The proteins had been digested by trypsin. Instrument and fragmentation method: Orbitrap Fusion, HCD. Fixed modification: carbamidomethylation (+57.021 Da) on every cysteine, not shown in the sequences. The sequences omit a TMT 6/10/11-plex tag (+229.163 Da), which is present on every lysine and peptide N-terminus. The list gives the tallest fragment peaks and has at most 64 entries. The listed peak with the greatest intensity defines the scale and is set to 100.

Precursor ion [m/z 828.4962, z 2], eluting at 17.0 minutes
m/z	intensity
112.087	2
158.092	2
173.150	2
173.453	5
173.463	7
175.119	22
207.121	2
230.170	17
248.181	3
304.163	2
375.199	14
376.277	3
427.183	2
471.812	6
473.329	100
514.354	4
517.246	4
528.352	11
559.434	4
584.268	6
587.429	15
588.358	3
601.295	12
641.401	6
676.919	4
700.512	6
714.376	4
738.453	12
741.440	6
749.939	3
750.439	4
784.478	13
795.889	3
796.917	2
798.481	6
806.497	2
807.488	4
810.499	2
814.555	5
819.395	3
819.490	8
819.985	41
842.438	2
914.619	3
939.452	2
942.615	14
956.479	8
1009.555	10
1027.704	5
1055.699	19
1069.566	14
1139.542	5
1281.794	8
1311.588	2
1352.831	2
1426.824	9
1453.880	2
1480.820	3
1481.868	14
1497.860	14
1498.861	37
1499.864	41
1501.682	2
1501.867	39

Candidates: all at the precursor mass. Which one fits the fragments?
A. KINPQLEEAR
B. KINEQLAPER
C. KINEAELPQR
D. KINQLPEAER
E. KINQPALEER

Best fit: D
Matched b and y ion counts: 12 for A, 12 for B, 9 for C, 20 for D and 14 for E.

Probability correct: 0.99
Identified fragments: 819.985 = precursor-NH3(2+), 175.119 = y1, 1055.699 = b5, 230.170 = cleaved tag, 587.429 = b1, 1481.868 = b9, 1069.566 = y9, 942.615 = b4, 375.199 = y3, 601.295 = y5, 528.352 = b5(2+), 1281.794 = b7, 819.490 = precursor-H2O(2+), 956.479 = y8, 641.401 = b7(2+), 584.268 = y5-NH3, 700.512 = b2, 741.440 = b9(2+), 814.555 = b3, 1027.704 = a5, 676.919 = b8(2+), 714.376 = y6, 559.434 = a1, 914.619 = a4, 842.438 = y7, 1352.831 = b8, 939.452 = y8-NH3, 427.183 = internal PEAE, 112.087 = R-NH3 immonium, 158.092 = y1-NH3, 304.163 = y2, 1453.880 = a9